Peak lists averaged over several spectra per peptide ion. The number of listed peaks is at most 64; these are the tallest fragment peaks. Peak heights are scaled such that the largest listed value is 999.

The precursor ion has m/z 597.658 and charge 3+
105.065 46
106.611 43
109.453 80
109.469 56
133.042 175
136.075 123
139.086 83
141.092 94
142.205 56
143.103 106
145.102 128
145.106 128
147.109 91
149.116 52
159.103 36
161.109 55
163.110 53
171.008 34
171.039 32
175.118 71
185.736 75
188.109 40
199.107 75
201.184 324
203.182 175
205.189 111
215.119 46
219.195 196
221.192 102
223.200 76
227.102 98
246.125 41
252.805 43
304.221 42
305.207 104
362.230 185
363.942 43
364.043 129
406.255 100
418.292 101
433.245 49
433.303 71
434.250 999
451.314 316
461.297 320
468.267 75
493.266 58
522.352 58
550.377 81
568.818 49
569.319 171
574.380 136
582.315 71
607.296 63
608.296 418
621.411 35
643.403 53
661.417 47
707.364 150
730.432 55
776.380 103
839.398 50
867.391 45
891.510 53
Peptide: (+304.21)-GMDVC(+57.02)ISTTAK(+304.21)
Certainty: confident
PTMs: an iTRAQ 8-plex tag on the N-terminus, carbamidomethylation on C5 and an iTRAQ 8-plex tag on K11; Formula: C61[13C]14H131N19[15N]2O24S2; Matched intensity: 23%; Source protein: Large ribosomal subunit protein uL5c (RPL5, O04603)
Peak annotations: b3 608.296, y1 451.314, b1 362.230, imm. C(cam) 133.042, b4 707.364, intact tag 305.207, y1-H2O 433.303, y2 522.352, b2 493.266, a5 839.398, b5 867.391

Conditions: The material is from Arabidopsis thaliana. Fragmentation: HCD.